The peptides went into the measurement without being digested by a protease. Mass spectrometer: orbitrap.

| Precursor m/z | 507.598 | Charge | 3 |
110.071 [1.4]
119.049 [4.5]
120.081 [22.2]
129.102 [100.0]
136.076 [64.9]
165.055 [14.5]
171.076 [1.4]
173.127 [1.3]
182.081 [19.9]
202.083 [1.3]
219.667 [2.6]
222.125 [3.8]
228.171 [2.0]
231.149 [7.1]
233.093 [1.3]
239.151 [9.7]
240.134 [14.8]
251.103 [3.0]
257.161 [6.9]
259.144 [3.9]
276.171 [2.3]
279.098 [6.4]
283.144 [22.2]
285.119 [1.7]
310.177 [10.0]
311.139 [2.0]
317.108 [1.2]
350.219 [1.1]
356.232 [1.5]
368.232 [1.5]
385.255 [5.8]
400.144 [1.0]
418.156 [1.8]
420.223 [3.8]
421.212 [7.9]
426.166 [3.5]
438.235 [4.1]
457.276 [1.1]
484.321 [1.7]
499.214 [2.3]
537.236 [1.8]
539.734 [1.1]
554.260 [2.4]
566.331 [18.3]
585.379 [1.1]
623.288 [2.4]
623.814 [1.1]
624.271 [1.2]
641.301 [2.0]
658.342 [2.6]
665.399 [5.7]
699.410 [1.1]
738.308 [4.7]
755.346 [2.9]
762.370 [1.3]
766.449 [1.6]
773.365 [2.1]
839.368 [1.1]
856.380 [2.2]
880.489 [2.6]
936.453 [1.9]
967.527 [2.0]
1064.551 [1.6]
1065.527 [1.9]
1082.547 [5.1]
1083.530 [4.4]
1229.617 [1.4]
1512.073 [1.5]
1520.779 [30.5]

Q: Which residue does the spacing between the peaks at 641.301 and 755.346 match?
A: Subtraction gives 114.045, which matches the residue mass of asparagine (N) (114.043).

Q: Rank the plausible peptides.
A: KFYDSNTVKQKY (confidence 99%)

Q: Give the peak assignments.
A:
  136.076 Imm-Y
  1520.779 parent
  120.081 Imm-F
  283.144 int(FY-CO)
  182.081 y1
  566.331 y4
  310.177 y2
  421.212 y3-NH3
  257.161 int(KQ)
  279.098 int(YD)
  385.255 int(KQK)
  665.399 y5
  1082.547 y9
  738.308 b6-NH3
  438.235 y3
  259.144 b2-NH3
  420.223 y3-H2O
  426.166 int(FYD)
  251.103 int(YD-CO)
  755.346 b6
  880.489 y7
  554.260 b4
  623.288 b5-H2O
  276.171 b2
  856.380 b7
  967.527 y8
  228.171 int(VK)
  311.139 int(FY)
  641.301 b5
  1065.527 b9-H2O
  418.156 int(DSNT)
  537.236 b4-NH3
  484.321 int(VKQK)
  766.449 y6
  356.232 int(VKQ)
  202.083 int(SN)
  624.271 b5-NH3
  317.108 int(DSN)
  457.276 int(TVKQ)
  839.368 b7-NH3

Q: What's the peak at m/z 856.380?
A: The peak at m/z 856.380 comes from b7, that is, the first 7 residues (KFYDSNT), charge 1+.

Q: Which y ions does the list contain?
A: y1, y2, y3, y4, y5, y6, y7, y8 and y9.

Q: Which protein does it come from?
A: Serine/threonine-protein kinase PAK 2 (PAK2, Q13177), residues 128 to 139.